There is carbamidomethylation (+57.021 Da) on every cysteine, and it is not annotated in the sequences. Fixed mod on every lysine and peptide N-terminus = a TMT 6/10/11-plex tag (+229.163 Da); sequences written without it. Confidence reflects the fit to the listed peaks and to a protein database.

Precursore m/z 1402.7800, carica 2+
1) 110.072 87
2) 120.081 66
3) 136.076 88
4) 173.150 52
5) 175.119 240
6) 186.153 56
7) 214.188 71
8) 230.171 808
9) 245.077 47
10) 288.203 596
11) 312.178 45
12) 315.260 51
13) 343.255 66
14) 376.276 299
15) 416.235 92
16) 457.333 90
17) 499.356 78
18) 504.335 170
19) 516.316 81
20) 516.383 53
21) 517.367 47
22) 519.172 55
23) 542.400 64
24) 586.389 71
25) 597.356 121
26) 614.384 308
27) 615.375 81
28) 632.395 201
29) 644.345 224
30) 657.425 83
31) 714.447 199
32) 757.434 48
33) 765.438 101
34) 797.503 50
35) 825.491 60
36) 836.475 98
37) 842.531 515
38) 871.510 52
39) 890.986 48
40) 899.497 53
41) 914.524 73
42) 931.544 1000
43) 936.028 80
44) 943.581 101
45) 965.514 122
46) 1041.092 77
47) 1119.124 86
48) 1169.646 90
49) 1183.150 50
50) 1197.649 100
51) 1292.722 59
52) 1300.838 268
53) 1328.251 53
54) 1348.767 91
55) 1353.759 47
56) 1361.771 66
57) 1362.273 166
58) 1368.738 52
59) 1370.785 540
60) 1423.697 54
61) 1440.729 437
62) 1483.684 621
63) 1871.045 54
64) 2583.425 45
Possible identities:
1) IRDQM[Oxidation]AATEQDKTPLQQK, 99%
Mods: oxidation on M5 | Error: -0.6 ppm | Backbone bonds with an ion: 9 of 17 | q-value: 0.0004 | Source protein: Sarcoplasmic/endoplasmic reticulum calcium ATPase 1 (Atp2a1, Q8R429) | Location: 235-252 | Observed mass: 2803.545 Da | Order taken from the database: Q4-D11, P14-L15
Ion assignments:
1) 110.072 87 (unassigned)
2) 120.081 66 (unassigned)
3) 136.076 88 (unassigned)
4) 173.150 52 (unassigned)
5) 175.119 240 (unassigned)
6) 186.153 56 (unassigned)
7) 214.188 71 (unassigned)
8) 230.171 808 (whole tag)
9) 245.077 47 (unassigned)
10) 288.203 596 (unassigned)
11) 312.178 45 (unassigned)
12) 315.260 51 (a1)
13) 343.255 66 (b1)
14) 376.276 299 (y1)
15) 416.235 92 (unassigned)
16) 457.333 90 (unassigned)
17) 499.356 78 (b2)
18) 504.335 170 (y2)
19) 516.316 81 (unassigned)
20) 516.383 53 (unassigned)
21) 517.367 47 (unassigned)
22) 519.172 55 (unassigned)
23) 542.400 64 (unassigned)
24) 586.389 71 (a3)
25) 597.356 121 (b3-NH3)
26) 614.384 308 (b3)
27) 615.375 81 (unassigned)
28) 632.395 201 (y3)
29) 644.345 224 (unassigned)
30) 657.425 83 (unassigned)
31) 714.447 199 (unassigned)
32) 757.434 48 (unassigned)
33) 765.438 101 (unassigned)
34) 797.503 50 (unassigned)
35) 825.491 60 (unassigned)
36) 836.475 98 (unassigned)
37) 842.531 515 (y5)
38) 871.510 52 (unassigned)
39) 890.986 48 (unassigned)
40) 899.497 53 (unassigned)
41) 914.524 73 (y12-NH3^2)
42) 931.544 1000 (unassigned)
43) 936.028 80 (unassigned)
44) 943.581 101 (y6)
45) 965.514 122 (unassigned)
46) 1041.092 77 (unassigned)
47) 1119.124 86 (unassigned)
48) 1169.646 90 (unassigned)
49) 1183.150 50 (unassigned)
50) 1197.649 100 (b9-CH4SO)
51) 1292.722 59 (unassigned)
52) 1300.838 268 (y7)
53) 1328.251 53 (unassigned)
54) 1348.767 91 (unassigned)
55) 1353.759 47 (unassigned)
56) 1361.771 66 (unassigned)
57) 1362.273 166 (unassigned)
58) 1368.738 52 (unassigned)
59) 1370.785 540 (p-CH4SO^2)
60) 1423.697 54 (unassigned)
61) 1440.729 437 (b11-CH4SO)
62) 1483.684 621 (unassigned)
63) 1871.045 54 (unassigned)
64) 2583.425 45 (unassigned)

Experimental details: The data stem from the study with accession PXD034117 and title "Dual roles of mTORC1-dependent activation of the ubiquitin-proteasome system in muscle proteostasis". Sample source (organism): Mus musculus. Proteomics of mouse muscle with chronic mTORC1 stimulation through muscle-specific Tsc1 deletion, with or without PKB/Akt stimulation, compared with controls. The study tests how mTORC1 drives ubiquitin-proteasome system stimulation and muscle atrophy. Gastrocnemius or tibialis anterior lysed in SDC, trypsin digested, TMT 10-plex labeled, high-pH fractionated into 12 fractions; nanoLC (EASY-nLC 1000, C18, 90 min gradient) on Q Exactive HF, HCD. Cleaved with trypsin. Run on Q Exactive HF.